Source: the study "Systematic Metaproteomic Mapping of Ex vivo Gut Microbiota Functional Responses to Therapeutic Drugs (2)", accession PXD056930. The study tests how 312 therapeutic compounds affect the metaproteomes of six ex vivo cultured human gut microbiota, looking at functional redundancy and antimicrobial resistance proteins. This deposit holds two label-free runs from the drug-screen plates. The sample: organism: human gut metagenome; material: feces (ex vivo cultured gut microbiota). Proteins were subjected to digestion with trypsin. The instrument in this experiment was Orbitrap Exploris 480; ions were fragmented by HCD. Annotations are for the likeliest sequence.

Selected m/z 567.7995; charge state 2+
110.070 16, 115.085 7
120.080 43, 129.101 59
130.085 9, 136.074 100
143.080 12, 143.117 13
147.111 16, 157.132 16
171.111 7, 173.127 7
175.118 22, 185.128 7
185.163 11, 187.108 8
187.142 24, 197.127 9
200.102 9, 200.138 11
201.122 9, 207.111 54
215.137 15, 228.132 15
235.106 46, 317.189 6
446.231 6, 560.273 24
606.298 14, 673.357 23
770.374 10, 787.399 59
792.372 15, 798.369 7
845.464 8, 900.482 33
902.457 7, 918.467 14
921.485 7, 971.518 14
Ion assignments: y1+ (175.118), y3+ (317.189), y4+ (446.231), y5+ (560.273), y6+ (673.357), y7+ (787.399), y8+ (900.482), y9+ (971.518), b2+ (235.106), y7-NH3+ (770.374), a2+ (207.111), internal AA-CO (115.085), internal AA (143.080), internal AI-CO (157.132), internal AI (185.128), internal IN-CO (200.138), internal IN (228.132), imm Y (136.074)
Candidates:
1. YAINLNEAAR [very strong]
Modifications: none; Elemental formula: C49H79N15O16; Precursor error: +1.3 ppm; Share of listed intensity explained: 59%; Bonds covered: 8 of 9; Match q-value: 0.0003; Observed mass: 1133.584 Da; Order not fixed by the main ion series: none